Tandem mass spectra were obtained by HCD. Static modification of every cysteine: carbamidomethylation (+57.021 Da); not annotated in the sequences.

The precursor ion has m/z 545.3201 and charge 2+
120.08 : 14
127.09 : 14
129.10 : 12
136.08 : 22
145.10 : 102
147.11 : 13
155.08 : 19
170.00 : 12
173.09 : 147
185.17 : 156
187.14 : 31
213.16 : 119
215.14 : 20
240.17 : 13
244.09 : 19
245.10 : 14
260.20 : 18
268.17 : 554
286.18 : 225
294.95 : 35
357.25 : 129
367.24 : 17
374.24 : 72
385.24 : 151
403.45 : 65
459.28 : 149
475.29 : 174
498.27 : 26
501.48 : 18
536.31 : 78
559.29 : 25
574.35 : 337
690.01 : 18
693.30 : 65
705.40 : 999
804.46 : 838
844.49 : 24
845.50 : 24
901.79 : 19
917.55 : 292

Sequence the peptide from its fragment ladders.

The precursor's neutral mass is 1088.626 Da, given m/z 545.3201 and charge 2+.

y series | from C-terminus | start H2O + H+ (19.018):
y1 147.11: +128.09 = K
y2 260.20: +113.09 = L/I
y3 374.24: +114.04 = N
y4 475.29: +101.05 = T
y5 574.35: +99.06 = V
y6 705.40: +131.05 = M
y7 804.46: +99.06 = V
y8 917.55: +113.09 = L/I
Subtracting the last y ion from MH+: 172.08 = a gap that could be A + T

b series, N-terminal residue first, counted from a proton (1.007):
b2 173.09: +172.08 = a gap that could be A + T
b3 286.18: +113.09 = L/I
b4 385.24: +99.06 = V

Putting the steps together: [172.08]LVMVTNLK. This is not a full sequence. Mass does not tell L from I, so L stands for either.

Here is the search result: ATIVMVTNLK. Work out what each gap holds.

The gap of 172.08 is AT, calculated 172.085.
Its calculated mass is 1088.626 Da, and the precursor gives 1088.626.

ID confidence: 0.99
Fragment matches: 129.10 y1-H2O, 145.10 a2, 147.11 y1, 155.08 b2-H2O, 173.09 b2, 185.17 internal IV-CO, 187.14 internal TI-CO, 213.16 internal IV, 215.14 internal TI, 260.20 y2, 268.17 b3-H2O, 286.18 b3, 357.25 a4, 367.24 b4-H2O, 374.24 y3, 385.24 b4, 459.28 y8 2+, 475.29 y4, 498.27 b5-H2O, 536.31 parent-H2O 2+, 574.35 y5, 705.40 y6, 804.46 y7, 917.55 y8